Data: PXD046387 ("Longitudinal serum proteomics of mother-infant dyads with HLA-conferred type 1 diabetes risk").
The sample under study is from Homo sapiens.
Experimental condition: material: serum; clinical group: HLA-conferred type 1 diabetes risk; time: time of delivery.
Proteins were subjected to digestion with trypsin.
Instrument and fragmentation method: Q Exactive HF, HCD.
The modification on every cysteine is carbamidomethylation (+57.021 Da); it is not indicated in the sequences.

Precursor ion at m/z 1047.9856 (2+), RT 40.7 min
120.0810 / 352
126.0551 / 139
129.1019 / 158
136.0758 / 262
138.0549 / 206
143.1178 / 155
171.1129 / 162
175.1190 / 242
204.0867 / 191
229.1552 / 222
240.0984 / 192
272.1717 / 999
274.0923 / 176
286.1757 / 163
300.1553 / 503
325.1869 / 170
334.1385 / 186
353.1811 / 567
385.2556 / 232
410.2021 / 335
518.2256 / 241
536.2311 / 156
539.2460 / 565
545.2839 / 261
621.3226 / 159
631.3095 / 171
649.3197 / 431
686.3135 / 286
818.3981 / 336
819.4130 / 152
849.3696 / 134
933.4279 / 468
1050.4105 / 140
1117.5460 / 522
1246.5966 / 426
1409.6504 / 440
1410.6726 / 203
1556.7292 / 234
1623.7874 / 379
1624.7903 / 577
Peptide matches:
- (pyro)-EQLGEFYEALDCLCIPR [fair, 75%]
Measured neutral mass: 2093.957 Da
Assigned peaks:
120.0810,immonium F
136.0758,immonium Y
143.1178,internal-LG-CO
171.1129,internal-LG
175.1190,y1
240.0984,b2
272.1717,y2
300.1553,internal-LGE
325.1869,a3
334.1385,internal-GEF
353.1811,b3
385.2556,y3
410.2021,b4
539.2460,b5
545.2839,y4
686.3135,b6
818.3981,y6
849.3696,b7
933.4279,y7
1117.5460,y9
1246.5966,y10
1409.6504,y11
1556.7292,y12